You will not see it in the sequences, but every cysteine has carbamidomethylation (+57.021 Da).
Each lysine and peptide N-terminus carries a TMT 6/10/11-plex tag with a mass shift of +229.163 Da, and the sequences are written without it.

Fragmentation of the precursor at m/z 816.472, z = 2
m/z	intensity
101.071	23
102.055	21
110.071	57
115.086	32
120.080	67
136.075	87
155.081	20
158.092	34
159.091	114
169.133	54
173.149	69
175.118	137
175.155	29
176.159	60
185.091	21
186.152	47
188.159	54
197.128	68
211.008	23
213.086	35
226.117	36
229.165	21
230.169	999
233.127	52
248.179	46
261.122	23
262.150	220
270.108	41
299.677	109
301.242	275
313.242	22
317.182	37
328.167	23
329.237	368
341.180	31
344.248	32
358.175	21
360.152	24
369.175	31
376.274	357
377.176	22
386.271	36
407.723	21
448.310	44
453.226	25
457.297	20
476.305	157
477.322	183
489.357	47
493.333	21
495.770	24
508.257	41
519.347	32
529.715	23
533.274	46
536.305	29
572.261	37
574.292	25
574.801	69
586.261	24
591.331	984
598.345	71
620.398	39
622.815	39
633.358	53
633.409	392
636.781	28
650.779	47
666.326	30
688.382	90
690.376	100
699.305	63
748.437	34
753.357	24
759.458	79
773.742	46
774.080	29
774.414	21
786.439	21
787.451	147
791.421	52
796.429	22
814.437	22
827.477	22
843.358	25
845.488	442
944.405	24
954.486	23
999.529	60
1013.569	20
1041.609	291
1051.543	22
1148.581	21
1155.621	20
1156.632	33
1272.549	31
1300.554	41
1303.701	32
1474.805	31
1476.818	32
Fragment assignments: y1 +K = 376.274, y2 +T = 477.322, y4 +GV = 633.409, y5 +D = 748.437, y6 +P = 845.488, y8 +PV = 1041.609, y9 +D = 1156.632, y10 +F = 1303.701, b1 +V = 329.237, b2 +F = 476.305, b3 +D = 591.331, b4 +P = 688.382, b5 +V = 787.451, b7 +PD = 999.529, b9 +GV = 1155.621, y6-H2O = 827.477, a1 = 301.242, a2 = 448.310, a5 = 759.458, internal PV-CO = 169.133, internal DP-CO = 185.091, internal PV = 197.128, internal DP = 213.086, internal PDG = 270.108, internal FDP = 360.152, internal VPDG = 369.175, imm F = 120.080, tag ion = 230.169
Possible peptides:
- VFDPVPDGVTK [almost certain]
Formula: C70[13C]8H124N14[15N]2O21 | Explained intensity: 64% | Cleavages seen: 9 of 10 | Protein match: ATP-dependent RNA helicase A (Dhx9, O70133) | Measured neutral mass: 1630.929 Da | Order taken from the database: G8-V9

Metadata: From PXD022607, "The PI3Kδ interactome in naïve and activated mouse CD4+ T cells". Taxon: Mus musculus. Sample conditions: material: CD4+ T cell blasts; extract: streptavidin affinity purification; mixed: p110δ-AviTag vs control pull-down, unstimulated vs TCR-stimulated. The digesting enzyme was trypsin. Fragmentation by HCD; spectra measured on Q Exactive Plus.